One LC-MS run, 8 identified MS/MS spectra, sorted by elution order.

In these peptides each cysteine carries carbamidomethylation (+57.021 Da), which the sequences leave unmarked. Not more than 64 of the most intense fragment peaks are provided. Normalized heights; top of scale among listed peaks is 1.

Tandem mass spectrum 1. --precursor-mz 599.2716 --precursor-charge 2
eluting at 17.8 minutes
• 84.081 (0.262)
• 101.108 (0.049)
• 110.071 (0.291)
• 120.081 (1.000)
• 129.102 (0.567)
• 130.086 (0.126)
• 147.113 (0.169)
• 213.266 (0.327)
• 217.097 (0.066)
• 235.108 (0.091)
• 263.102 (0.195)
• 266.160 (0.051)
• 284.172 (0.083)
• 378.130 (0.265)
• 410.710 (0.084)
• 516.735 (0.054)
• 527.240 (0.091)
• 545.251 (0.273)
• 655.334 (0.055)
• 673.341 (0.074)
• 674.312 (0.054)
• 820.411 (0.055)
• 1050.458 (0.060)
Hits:
- FDDFKTCHK - 0.99
Fragment assignments: y1 147.113, y2 284.172, y4 545.251, y5 673.341, y6 820.411, y6++ 410.710, y8 1050.458, b2 263.102, b3 378.130, y1-H2O 129.102, y1-NH3 130.086, y2-H2O 266.160, y4-H2O 527.240, y5-H2O 655.334, y8-H2O++ 516.735, a2 235.108, immonium K-NH3 84.081, immonium K 101.108, immonium H 110.071, immonium F 120.081

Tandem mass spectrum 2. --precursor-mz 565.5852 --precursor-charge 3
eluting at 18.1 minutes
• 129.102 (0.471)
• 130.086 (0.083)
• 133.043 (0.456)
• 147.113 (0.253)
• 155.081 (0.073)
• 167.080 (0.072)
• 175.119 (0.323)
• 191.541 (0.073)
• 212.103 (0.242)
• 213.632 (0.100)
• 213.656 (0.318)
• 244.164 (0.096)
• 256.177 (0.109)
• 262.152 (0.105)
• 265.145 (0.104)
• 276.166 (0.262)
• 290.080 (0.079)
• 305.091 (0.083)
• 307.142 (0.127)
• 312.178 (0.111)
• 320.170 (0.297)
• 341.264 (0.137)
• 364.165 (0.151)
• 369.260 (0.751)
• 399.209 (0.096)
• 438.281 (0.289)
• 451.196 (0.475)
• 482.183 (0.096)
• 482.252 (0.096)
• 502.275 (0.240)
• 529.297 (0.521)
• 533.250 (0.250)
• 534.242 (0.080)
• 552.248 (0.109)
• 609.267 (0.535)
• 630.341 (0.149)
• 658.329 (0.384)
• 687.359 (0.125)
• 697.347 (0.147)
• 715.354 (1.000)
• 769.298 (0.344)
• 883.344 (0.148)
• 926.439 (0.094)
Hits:
- RVICEGPNCGTSGCK - 0.99
Fragment assignments: y1 147.113, y2 307.142, y3 364.165, y4 451.196, y5 552.248, y6 609.267, y7 769.298, y8 883.344, b2 256.177, b3 369.260, b4 529.297, b4++ 265.145, b5 658.329, b6 715.354, b8 926.439, y1-H2O 129.102, y1-NH3 130.086, y5-H2O 534.242, y9-NH3++ 482.183, b6-H2O 697.347, a3 341.264, a5 630.341, a6 687.359, int. GP 155.081, int. PN 212.103, int. CE 290.080, int. SGC 305.091, immonium C(cam) 133.043

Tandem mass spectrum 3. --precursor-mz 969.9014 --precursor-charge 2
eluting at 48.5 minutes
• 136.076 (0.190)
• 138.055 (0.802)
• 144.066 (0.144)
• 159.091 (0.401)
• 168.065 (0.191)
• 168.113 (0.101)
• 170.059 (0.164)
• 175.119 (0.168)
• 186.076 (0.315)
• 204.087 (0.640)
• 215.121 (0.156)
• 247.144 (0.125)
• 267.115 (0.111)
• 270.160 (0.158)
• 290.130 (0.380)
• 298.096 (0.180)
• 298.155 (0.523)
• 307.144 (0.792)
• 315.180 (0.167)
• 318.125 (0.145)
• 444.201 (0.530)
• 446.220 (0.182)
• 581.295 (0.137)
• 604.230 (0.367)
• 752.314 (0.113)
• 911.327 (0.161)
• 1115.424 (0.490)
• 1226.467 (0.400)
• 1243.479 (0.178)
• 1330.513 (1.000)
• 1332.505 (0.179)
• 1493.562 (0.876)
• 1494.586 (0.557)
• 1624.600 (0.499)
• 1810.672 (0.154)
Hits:
- KWMYSQFGCFCHCK - 0.99
Fragment assignments: y2 307.144, y3 444.201, y4 604.230, y6 911.327, y8 1115.424, y9 1243.479, y10 1330.513, y11 1493.562, y12 1624.600, y13 1810.672, b2 315.180, b3 446.220, y9-NH3 1226.467, b2-NH3 298.155, int. WM-CO 290.130, int. CH 298.096, int. WM 318.125, immonium Y 136.076, immonium W 159.091

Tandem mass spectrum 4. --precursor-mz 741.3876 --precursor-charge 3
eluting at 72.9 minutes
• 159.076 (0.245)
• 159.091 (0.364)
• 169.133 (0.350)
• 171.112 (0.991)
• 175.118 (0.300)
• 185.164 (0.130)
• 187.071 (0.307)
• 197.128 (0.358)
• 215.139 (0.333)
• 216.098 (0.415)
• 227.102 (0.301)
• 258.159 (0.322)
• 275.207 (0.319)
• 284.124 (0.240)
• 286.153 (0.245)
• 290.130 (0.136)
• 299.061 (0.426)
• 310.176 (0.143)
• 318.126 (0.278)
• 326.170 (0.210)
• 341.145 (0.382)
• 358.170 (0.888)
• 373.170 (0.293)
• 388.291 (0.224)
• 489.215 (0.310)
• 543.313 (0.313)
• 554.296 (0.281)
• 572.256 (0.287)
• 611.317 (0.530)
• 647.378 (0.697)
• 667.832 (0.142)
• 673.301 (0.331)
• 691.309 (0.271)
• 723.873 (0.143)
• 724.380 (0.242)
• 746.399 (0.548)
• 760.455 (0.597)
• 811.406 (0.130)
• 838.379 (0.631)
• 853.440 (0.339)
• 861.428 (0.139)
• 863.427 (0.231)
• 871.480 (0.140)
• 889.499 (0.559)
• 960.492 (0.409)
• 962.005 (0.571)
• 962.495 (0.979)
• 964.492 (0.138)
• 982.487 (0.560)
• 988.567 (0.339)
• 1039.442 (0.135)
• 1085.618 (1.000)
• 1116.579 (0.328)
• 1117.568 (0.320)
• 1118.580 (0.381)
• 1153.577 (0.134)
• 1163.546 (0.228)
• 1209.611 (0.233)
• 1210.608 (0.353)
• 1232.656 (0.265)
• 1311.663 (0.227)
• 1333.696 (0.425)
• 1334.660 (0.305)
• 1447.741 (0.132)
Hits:
- IGEPPMYTTFPVEIGSDIKK - 0.90
Fragment assignments: y2 275.207, y3 388.291, y7 760.455, y8 889.499, y9 988.567, y10 1085.618, y10++ 543.313, y17++ 962.005, b2 171.112, y8-H2O 871.480, int. GEP 284.124, int. PVE 326.170, int. IGSD 373.170, int. PPMY 489.215, int. PPMYTT 691.309

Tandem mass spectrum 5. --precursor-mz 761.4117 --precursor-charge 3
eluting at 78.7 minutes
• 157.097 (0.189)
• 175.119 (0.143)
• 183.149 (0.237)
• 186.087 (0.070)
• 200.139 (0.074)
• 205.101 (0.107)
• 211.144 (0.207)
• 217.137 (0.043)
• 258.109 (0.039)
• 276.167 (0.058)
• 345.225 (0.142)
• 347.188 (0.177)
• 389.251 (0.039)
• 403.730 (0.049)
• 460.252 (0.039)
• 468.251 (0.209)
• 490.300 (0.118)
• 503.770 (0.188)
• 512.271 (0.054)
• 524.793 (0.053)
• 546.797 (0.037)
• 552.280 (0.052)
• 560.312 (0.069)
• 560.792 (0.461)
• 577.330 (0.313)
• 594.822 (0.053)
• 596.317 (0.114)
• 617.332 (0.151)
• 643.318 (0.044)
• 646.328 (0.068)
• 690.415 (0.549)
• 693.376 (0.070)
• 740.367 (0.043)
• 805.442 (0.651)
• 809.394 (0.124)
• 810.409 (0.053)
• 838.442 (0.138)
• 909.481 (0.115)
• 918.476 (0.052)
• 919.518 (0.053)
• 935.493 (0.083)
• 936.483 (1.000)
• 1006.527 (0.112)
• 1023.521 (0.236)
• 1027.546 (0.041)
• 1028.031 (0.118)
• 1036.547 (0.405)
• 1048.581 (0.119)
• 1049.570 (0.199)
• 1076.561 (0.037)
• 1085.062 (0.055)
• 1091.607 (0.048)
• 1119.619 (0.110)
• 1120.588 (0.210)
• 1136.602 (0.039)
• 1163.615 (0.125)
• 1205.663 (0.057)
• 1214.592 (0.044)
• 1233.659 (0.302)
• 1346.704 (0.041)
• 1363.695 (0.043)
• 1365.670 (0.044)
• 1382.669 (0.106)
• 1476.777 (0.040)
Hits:
- IPPLRNDIEANIMDLSTITR - 0.99
Fragment assignments: y1 175.119, y2 276.167, y3 389.251, y4 490.300, y5 577.330, y6 690.415, y7 805.442, y8 936.483, y9 1049.570, y10 1163.615, y12 1363.695, y13 1476.777, y18++ 1036.547, y19++ 1085.062, b2 211.144, b7++ 403.730, b9 1048.581, b9++ 524.793, b10 1119.619, b10++ 560.312, b11 1233.659, b11++ 617.332, y8-H2O 918.476, y18-H2O++ 1027.546, y18-NH3++ 1028.031, y19-NH3++ 1076.561, a2 183.149, a11 1205.663, int. AN 186.087, int. PLRND 596.317

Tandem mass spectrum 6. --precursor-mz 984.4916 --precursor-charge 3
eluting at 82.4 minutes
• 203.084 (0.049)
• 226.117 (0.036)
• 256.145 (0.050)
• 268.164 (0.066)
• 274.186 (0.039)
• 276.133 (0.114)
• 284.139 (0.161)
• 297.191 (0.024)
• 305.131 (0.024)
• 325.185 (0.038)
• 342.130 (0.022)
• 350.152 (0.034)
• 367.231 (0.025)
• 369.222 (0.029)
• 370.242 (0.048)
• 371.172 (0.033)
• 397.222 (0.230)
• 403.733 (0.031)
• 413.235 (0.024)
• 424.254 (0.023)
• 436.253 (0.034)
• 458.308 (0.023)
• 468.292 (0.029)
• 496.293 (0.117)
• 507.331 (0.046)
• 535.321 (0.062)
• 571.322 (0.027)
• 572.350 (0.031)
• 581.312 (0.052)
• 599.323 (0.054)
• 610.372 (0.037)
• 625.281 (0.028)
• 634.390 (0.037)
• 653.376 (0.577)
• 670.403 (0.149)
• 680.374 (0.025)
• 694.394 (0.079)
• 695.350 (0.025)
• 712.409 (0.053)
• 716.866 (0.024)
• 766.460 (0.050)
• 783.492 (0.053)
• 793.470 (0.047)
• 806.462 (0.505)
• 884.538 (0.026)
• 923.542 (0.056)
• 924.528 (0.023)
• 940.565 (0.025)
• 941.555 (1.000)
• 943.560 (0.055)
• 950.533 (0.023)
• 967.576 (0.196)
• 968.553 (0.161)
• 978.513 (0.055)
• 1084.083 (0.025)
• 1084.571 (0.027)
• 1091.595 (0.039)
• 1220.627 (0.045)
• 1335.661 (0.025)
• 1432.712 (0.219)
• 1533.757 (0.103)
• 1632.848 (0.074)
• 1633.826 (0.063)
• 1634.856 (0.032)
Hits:
- AMFQFCPLGPAVVTPDELGDPHNLGLR - 0.99
Fragment assignments: y4 458.308, y5 572.350, y7 806.462, y7++ 403.733, y9 978.513, y10 1091.595, y11 1220.627, y12 1335.661, y13 1432.712, y13++ 716.866, y14 1533.757, y15 1632.848, y21++ 1084.083, b2 203.084, b3 350.152, b5 625.281, int. GPA 226.117, int. PLG 268.164, int. GPAV 325.185, int. PDE 342.130, int. PAVV 367.231, int. CPL 371.172, int. PLGPA 436.253, int. PLGPAV 535.321

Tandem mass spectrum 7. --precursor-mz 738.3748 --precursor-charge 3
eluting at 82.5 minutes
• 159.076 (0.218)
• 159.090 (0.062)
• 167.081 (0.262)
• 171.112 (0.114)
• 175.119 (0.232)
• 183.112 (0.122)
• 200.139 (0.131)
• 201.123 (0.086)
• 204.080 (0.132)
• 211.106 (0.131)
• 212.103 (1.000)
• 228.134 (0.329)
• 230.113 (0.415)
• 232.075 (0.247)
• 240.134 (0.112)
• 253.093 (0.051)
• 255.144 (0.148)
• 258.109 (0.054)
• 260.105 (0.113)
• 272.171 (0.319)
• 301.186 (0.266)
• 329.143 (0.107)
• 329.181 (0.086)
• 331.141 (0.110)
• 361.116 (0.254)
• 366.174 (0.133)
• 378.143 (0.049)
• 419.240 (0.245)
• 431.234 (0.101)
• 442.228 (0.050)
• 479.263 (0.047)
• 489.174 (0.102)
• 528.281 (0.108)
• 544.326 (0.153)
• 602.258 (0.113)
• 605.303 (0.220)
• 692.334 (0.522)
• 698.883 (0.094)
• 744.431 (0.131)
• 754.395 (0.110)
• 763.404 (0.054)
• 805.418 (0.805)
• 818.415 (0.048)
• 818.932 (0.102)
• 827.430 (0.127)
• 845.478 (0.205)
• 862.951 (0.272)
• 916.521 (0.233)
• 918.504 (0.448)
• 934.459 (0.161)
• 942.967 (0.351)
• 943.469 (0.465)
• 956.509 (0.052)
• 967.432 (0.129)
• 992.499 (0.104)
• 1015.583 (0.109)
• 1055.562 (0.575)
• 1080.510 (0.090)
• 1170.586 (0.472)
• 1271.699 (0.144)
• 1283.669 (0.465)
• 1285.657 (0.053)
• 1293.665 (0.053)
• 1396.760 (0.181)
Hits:
- ASAVCAEQLLDHIISGEFPR - 0.99
Fragment assignments: y1 175.119, y2 272.171, y3 419.240, y5 605.303, y6 692.334, y7 805.418, y8 918.504, y9 1055.562, y9++ 528.281, y10 1170.586, y11 1283.669, y12 1396.760, y12++ 698.883, y14++ 827.430, y15++ 862.951, y16++ 942.967, y17++ 992.499, b2 159.076, b3 230.113, b4 329.181, y2-NH3 255.144, y13-NH3++ 754.395, y16-NH3++ 934.459, b3-H2O 212.103, a4 301.186, int. AV 171.112, int. IS-H2O 183.112, int. IS 201.123, int. CA-CO 204.080, int. CA 232.075, int. DH 253.093, int. EQ 258.109, int. VC 260.105, int. AEQ 329.143, int. AVC 331.141, int. CAE 361.116, int. LDH 366.174, int. AEQL 442.228, int. LLDH 479.263, int. CAEQ 489.174, y16++ isotope 943.469

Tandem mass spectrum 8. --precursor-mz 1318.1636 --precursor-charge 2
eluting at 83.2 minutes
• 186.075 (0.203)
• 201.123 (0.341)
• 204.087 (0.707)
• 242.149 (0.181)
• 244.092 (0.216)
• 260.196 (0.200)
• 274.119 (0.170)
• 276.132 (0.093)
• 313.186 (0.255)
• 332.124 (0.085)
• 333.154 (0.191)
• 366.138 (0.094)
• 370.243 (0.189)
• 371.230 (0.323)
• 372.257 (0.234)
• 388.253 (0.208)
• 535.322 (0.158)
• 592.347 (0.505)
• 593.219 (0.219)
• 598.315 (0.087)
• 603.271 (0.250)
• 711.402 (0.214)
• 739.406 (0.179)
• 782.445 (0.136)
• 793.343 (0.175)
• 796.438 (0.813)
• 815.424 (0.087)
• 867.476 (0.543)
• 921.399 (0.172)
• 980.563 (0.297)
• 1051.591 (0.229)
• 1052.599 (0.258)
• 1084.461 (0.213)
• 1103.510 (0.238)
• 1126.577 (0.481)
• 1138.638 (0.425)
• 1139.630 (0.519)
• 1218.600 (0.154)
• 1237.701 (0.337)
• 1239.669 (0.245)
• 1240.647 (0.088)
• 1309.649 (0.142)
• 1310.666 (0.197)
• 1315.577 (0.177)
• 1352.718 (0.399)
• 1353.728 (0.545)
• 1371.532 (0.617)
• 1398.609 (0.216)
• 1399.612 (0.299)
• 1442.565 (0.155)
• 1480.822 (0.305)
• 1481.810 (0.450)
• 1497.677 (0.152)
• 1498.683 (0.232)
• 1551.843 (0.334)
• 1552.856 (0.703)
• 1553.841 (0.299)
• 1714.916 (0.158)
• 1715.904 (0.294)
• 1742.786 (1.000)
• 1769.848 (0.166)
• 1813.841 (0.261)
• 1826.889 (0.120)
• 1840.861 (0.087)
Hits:
- SIFSDQDQYAKDVSALAGFGFQLK - 0.90
Fragment assignments: y2 260.196, y3 388.253, y4 535.322, y5 592.347, y6 739.406, y7 796.438, y8 867.476, y9 980.563, y10 1051.591, y11 1138.638, y12 1237.701, y13 1352.718, y14 1480.822, y15 1551.843, y16 1714.916, b2 201.123, b7 793.343, b8 921.399, b9 1084.461, b12 1398.609, b13 1497.677, y3-H2O 370.243, y3-NH3 371.230, p-NH3++ 1309.649, int. LAG 242.149, int. AGF 276.132, int. ALAG 313.186, int. GFQ 333.154, y10 isotope 1052.599, y13 isotope 1353.728, b12 isotope 1399.612, b13 isotope 1498.683

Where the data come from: The biological material was derived from Dreissena polymorpha. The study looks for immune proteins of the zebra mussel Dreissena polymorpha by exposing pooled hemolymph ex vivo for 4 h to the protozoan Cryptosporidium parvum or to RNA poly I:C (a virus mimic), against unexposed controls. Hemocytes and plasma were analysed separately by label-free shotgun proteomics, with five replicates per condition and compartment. Protease: trypsin. Measured on Q Exactive HF.